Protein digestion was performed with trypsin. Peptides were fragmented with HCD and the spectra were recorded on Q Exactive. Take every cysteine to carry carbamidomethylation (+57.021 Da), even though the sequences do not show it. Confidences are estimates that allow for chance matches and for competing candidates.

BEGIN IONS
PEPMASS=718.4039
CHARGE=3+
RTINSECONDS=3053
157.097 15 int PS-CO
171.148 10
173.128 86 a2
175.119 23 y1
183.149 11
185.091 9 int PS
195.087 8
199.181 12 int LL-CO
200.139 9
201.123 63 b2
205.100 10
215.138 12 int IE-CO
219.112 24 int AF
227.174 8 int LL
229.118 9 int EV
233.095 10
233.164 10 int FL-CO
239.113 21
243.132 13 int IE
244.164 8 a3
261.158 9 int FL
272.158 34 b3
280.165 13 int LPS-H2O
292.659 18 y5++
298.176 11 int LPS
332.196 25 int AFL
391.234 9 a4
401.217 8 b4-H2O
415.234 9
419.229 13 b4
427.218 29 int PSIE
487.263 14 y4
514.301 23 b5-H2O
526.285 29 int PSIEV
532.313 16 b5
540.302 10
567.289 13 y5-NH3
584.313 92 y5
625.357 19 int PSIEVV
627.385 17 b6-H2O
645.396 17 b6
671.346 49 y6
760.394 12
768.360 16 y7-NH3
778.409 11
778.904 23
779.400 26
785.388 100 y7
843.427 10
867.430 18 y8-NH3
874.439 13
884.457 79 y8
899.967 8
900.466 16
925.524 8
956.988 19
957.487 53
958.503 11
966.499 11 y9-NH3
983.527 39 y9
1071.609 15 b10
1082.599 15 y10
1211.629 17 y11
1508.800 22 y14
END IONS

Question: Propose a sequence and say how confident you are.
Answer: TVAFLLPSIEVVVNSPPNTR
Reliability: high